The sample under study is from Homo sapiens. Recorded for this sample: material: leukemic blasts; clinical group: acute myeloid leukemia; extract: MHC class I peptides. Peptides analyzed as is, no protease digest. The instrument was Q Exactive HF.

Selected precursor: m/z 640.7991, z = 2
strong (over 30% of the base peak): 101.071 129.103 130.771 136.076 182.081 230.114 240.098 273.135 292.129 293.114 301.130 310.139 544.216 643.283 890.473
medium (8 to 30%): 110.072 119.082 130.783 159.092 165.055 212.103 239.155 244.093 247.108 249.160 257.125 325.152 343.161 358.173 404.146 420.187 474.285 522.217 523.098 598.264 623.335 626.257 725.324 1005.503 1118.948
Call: NWNEVVTQQY (99%)
Modified residues: none
Theoretical neutral mass: 1279.5833 Da
Bonds covered: 5 of 9
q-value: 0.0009
From protein: Nardilysin (NRDC, O43847)
Species: Homo sapiens
Measured neutral mass: 1279.584 Da
Stretches of unproven order: N1-W2, N3-E4, V6-Q8
Ion assignments:
imm(Q) 101.07
imm(Y) 136.08
imm(W) 159.09
y1 182.08
int. TQ-H2O 212.10
int. TQ 230.11
int. NE 244.09
int. QQ 257.13
a2 273.14
y2-H2O 292.13
y2-NH3 293.11
b2 301.13
y2 310.14
int. NEV-H2O 325.15
int. NEV 343.16
int. TQQ 358.17
y3-H2O 420.19
y4-NH3 522.22
b4 544.22
b5-NH3 626.26
b5 643.28
b6-NH3 725.32